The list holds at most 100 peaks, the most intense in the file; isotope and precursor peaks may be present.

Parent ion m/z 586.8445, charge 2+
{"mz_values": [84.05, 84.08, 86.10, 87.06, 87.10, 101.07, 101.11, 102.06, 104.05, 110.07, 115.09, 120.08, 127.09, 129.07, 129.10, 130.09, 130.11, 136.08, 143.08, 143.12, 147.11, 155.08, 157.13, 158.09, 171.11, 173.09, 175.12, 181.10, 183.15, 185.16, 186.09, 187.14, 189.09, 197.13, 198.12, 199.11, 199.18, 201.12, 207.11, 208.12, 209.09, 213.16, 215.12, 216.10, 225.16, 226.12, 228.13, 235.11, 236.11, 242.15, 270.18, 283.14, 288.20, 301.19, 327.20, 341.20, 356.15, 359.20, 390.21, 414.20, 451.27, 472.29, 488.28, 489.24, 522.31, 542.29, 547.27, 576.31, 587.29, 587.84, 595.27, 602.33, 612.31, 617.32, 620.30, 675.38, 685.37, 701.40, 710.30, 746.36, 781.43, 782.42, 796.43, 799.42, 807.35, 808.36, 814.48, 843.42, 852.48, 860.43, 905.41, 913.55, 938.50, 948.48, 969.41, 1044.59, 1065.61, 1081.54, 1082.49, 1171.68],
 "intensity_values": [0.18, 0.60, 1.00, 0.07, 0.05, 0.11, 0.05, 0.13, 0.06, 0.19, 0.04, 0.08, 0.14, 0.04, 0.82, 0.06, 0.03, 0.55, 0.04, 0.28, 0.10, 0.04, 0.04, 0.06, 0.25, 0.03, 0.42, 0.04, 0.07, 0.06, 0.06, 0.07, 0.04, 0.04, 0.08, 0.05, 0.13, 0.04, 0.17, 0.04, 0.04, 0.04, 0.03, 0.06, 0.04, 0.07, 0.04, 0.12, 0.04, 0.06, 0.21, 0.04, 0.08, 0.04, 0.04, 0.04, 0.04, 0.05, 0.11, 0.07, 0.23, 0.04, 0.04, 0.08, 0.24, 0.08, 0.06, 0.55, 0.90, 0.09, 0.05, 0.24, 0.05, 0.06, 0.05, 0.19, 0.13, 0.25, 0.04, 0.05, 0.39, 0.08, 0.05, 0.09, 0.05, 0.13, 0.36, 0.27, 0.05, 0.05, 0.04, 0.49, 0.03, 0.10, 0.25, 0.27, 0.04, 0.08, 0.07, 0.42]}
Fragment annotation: [(175.12, "y1"), (489.24, "y4"), (602.33, "y5"), (701.40, "y6"), (814.48, "y7"), (913.55, "y8"), (1044.59, "y9"), (472.29, "b4"), (158.09, "y1-NH3"), (341.20, "b3-H2O"), (101.11, "a1"), (84.05, "E-H2O immonium"), (84.08, "K-NH3 immonium"), (86.10, "L/I immonium"), (101.07, "Q immonium"), (102.06, "E immonium"), (104.05, "M immonium"), (87.10, "L/I immonium M+1")]
Shortlist: {"KMVLVLGQER": "99%"}
Share of listed intensity explained: 31%; Cleavages seen: 7 of 9; Residues the ladder does not order: G7-E9

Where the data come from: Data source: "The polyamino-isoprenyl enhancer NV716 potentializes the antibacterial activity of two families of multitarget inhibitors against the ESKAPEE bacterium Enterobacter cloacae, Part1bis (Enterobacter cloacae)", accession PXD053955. Species sampled: Enterobacter cloacae. Recorded for this sample: strain: ATCC 23355; material: cell lysate; extract: streptavidin enrichment of click-labelled proteins. Cleaved with trypsin. Spectra from Q Exactive Plus. Fragment m/z values are singly charged equivalents where a charge could be assigned, and as recorded otherwise.